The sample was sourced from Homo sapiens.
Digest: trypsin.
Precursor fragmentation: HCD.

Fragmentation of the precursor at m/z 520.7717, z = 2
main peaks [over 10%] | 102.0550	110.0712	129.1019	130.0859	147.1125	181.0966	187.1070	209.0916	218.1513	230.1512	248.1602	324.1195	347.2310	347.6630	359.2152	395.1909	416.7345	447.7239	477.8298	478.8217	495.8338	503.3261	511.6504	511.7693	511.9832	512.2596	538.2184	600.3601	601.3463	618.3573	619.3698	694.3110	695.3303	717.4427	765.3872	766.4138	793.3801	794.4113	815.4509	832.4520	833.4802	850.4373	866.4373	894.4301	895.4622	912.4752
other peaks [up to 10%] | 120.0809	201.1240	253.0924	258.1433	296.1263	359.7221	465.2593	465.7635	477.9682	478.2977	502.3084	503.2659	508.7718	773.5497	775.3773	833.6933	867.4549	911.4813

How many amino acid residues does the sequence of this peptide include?
9 residues.

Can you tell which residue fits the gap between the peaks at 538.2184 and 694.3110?
The separation is 156.0926, consistent with arginine (R) at residue mass 156.1011.

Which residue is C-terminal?
K = lysine.

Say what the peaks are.
147.11 y1; 248.16 y2; 347.23 y3; 503.33 y4; 618.36 y5; 359.22 y6++; 832.45 y7; 416.73 y7++; 465.26 y8++; 209.09 b2; 324.12 b3; 538.22 b5; 694.31 b6; 347.66 b6++; 793.38 b7; 894.43 b8; 447.72 b8++; 129.10 y1-H2O; 130.09 y1-NH3; 230.15 y2-H2O; 911.48 y8-H2O; 912.48 y8-NH3; 775.38 b7-H2O; 181.10 a2; 296.13 a3; 765.39 a7; 866.44 a8; 511.77 precursor-H2O++; 512.26 precursor-NH3++; 201.12 internal VT

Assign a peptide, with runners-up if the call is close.
(-17.03)-QPDVDRVTK
Estimated probability: 99%

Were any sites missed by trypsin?
1 in total, after R6.

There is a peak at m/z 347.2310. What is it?
For m/z 347.2310, the assignment is y3: the last 3 residues (VTK), charge 1+.